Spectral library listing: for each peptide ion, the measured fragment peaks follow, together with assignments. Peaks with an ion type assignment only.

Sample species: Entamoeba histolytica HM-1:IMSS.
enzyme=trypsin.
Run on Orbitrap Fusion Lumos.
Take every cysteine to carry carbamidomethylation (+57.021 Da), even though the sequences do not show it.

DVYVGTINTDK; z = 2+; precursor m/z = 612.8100
129.102:19 [y_1-H2O]
130.086:6 [y_1-NH3]
136.076:100 [imm Y]
147.113:15 [y_1]
187.108:59 [a_2]
215.103:28 [b_2]
216.098:4 [internal NT]
235.144:31 [internal VY-CO]
262.139:5 [y_2]
263.139:9 [internal VY]
363.188:7 [y_3]
378.167:21 [b_3]
460.204:4 [y_4-NH3]
477.230:15 [b_4]
590.314:8 [y_5]
691.362:8 [y_6]
730.372:10 [b_7-H2O]
748.383:72 [b_7]
829.440:4 [y_8-H2O]
847.452:30 [y_8]
1010.513:22 [y_9]
Estimated confidence: 99%

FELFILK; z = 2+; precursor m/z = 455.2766
102.055:4 [imm E]
120.081:100 [imm F]
129.102:7 [y_1-H2O]
130.086:5 [y_1-NH3]
147.113:11 [y_1]
199.180:1 [internal IL-CO]
215.139:1 [internal EL-CO]
227.176:2 [internal IL]
233.165:6 [internal LF-CO]
242.186:2 [y_2-H2O]
243.134:4 [internal EL]
249.123:33 [a_2]
260.197:18 [y_2]
261.160:20 [internal LF]
277.118:15 [b_2]
372.191:2 [b_3-H2O]
373.281:7 [y_3]
374.244:11 [internal LFI]
390.202:11 [b_3]
503.286:3 [internal ELFI]
520.349:9 [y_4]
537.269:1 [b_4]
633.433:20 [y_5]
744.463:3 [y_6-H2O]
762.474:11 [y_6]
Estimated confidence: 99%

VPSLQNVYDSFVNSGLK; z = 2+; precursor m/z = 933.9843
167.082:13 [internal PS-H2O]
169.133:19 [a_2]
185.092:23 [internal PS]
197.129:20 [b_2]
201.123:10 [internal SL]
260.197:8 [y_2]
266.150:12 [b_3-H2O]
280.165:20 [internal PSL-H2O]
284.160:27 [b_3]
298.176:18 [internal PSL]
317.219:11 [y_3]
369.250:16 [a_4]
379.234:8 [b_4-H2O]
397.244:14 [b_4]
404.251:22 [y_4]
426.235:33 [y_8++]
518.293:35 [y_5]
525.304:13 [b_5]
540.278:9 [internal PSLQN]
617.361:17 [y_6]
622.320:19 [b_6-NH3]
639.345:38 [b_6]
710.418:8 [a_7]
738.416:10 [b_7]
764.432:9 [y_7]
851.463:33 [y_8]
884.451:25 [y_16++]
925.475:8 [precursor-NH3++]
966.493:30 [y_9]
1129.551:100 [y_10]
1228.621:31 [y_11]
1342.660:43 [y_12]
1453.691:18 [y_13-NH3]
1454.692:18 [y_13-NH3 isotope]
1470.719:23 [y_13]
1583.803:9 [y_14]
1670.844:14 [y_15]
Estimated confidence: 99%

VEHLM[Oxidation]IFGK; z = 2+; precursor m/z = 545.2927
120.081:71 [imm F]
129.102:95 [y_1-H2O]
130.086:41 [y_1-NH3]
147.113:67 [y_1]
186.124:19 [y_2-H2O]
201.123:61 [a_2]
204.134:73 [y_2]
229.118:20 [b_2]
351.203:37 [y_3]
366.178:36 [b_3]
399.237:62 [y_7-CH4SO++]
431.236:100 [y_7++]
486.753:18 [y_8-H2O++]
513.293:19 [precursor-CH4SO++]
547.323:24 [y_5-CH4SO]
611.322:27 [y_5]
626.297:29 [b_5]
660.408:35 [y_6-CH4SO]
724.405:35 [y_6]
739.383:22 [b_6]
797.468:28 [y_7-CH4SO]
861.465:27 [y_7]
Estimated confidence: 99%

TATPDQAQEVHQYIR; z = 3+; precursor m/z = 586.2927
173.092:100 [b_2]
175.119:23 [y_1]
185.092:10 [internal PD-CO]
213.087:19 [internal PD]
274.140:16 [b_3]
341.146:24 [internal PDQ]
358.696:15 [y_5++]
408.230:9 [y_6++]
451.268:19 [y_3]
495.249:50 [y_12+++]
528.269:12 [y_8-NH3++]
528.931:10 [y_13+++]
529.261:15 [y_13+++ isotope]
572.299:26 [y_9++]
579.324:35 [y_4]
627.324:12 [y_10-H2O++]
627.816:34 [y_10-NH3++]
636.328:20 [y_10++]
669.284:9 [internal PDQAQE]
693.841:32 [y_11++]
716.384:53 [y_5]
733.856:9 [y_12-NH3++]
734.359:9 [y_12-NH3++ isotope]
742.367:61 [y_12++]
792.891:14 [y_13++]
944.494:32 [y_7]
1072.552:31 [y_8]
1143.587:33 [y_9]
Estimated confidence: 99%